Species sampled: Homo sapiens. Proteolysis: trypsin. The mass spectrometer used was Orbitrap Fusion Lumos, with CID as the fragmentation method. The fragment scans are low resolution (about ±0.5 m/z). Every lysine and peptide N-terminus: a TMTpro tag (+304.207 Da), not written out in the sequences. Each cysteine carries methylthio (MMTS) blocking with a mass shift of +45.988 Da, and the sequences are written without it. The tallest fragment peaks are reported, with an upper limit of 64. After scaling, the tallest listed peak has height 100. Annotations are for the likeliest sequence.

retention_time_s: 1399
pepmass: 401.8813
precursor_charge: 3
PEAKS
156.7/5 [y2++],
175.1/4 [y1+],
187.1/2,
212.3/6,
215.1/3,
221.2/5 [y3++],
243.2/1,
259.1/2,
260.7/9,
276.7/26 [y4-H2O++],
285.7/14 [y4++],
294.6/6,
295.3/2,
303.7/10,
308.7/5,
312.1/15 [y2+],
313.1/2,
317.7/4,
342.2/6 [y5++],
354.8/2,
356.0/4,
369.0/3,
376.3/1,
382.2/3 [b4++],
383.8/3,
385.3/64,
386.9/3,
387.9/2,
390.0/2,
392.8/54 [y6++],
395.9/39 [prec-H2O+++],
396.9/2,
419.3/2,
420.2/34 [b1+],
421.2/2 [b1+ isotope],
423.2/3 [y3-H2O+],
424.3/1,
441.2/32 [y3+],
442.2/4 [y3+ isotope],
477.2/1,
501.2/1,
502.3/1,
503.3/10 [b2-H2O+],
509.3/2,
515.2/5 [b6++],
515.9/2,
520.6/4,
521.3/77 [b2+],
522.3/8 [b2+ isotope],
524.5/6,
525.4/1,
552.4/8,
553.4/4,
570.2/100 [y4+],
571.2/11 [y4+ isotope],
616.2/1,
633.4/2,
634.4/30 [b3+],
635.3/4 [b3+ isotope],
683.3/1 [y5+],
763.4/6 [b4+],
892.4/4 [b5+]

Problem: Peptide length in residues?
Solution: Length: 7 residues.

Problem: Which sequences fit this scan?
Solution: DTIEEHR [99%]

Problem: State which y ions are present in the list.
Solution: y1, y2, y3, y4, y5 and y6.

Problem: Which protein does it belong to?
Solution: Tryptophan--tRNA ligase, cytoplasmic (WARS1, P23381), residues 382 to 388.